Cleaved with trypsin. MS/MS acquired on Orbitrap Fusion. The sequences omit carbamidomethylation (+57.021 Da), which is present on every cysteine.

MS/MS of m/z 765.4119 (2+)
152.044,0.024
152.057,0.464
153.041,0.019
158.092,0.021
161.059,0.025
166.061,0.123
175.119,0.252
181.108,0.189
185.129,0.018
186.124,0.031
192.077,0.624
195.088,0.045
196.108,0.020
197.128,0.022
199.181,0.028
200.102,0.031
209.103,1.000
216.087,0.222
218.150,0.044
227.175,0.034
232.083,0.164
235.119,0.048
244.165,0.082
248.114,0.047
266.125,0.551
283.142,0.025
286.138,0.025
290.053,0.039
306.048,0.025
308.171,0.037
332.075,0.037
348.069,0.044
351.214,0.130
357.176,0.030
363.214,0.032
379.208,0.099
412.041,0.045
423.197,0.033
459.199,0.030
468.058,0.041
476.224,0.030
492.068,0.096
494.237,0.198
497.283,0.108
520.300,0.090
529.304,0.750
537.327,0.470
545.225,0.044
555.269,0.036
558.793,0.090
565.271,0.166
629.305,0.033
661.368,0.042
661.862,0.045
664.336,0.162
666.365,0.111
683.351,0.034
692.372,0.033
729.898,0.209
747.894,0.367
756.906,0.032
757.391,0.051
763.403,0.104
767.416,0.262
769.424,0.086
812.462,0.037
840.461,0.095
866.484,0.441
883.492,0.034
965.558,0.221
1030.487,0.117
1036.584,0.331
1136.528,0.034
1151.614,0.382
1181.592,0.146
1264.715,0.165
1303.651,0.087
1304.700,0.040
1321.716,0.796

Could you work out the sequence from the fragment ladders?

Precursor m/z = 765.4119, charge = 2+, neutral mass = 1528.809 Da.

y ions in order from the C-terminus, measured from water plus a proton (19.018):
y1 175.119: +156.101 = R
y? 537.327: +362.208 = a gap that this step does not resolve
y? 666.365: +129.038 = E
y? 767.416: +101.051 = T
y? 866.484: +99.068 = V
y? 965.558: +99.074 = V
y? 1036.584: +71.026 = A
y? 1151.614: +115.030 = D
y? 1264.715: +113.101 = L/I
The gap from the last y ion to the whole peptide (MH+) is 265.10, which corresponds to possibly H + Q

b series from the N-terminal end, starting value H+ (1.007):
b2 209.103: +208.096 = possibly A + H
b3 266.125: +57.022 = G
b4 379.208: +113.083 = L/I
b5 494.237: +115.029 = D
b6 565.271: +71.034 = A
b7 664.336: +99.065 = V
b8 763.403: +99.067 = V

Reading, N- to C-terminus: (208.096 Da)GLDAVVTE(362.208 Da)R (unresolved stretches are given as masses). Any L could be I.

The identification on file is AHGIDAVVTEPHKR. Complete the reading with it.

The gap of 208.096 is AH, calculated 208.096.
The gap of 362.208 is PHK, calculated 362.207.
Calculated mass 1528.811 Da; observed 1528.809 Da.

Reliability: very high
Assigned peaks:
| m/z | ion |
|---|---|
| 158.092 | y1-17 |
| 175.119 | y1 |
| 181.108 | a2 |
| 195.088 | int HG |
| 209.103 | b2 |
| 235.119 | int PH |
| 248.114 | b3-18 |
| 266.125 | b3 |
| 286.138 | int GID |
| 308.171 | int HGI |
| 351.214 | a4 |
| 357.176 | int GIDA |
| 363.214 | int PHK |
| 379.208 | b4 |
| 423.197 | int HGID |
| 476.224 | b5-18 |
| 494.237 | b5 |
| 520.300 | y4-17 |
| 537.327 | y4 |
| 565.271 | b6 |
| 661.368 | y12^2 |
| 664.336 | b7 |
| 666.365 | y5 |
| 729.898 | y13^2 |
| 756.906 | precursor-17^2 |
| 763.403 | b8 |
| 767.416 | y6 |
| 866.484 | y7 |
| 965.558 | y8 |
| 1036.584 | y9 |
| 1151.614 | y10 |
| 1264.715 | y11 |
| 1304.700 | y12-17 |
| 1321.716 | y12 |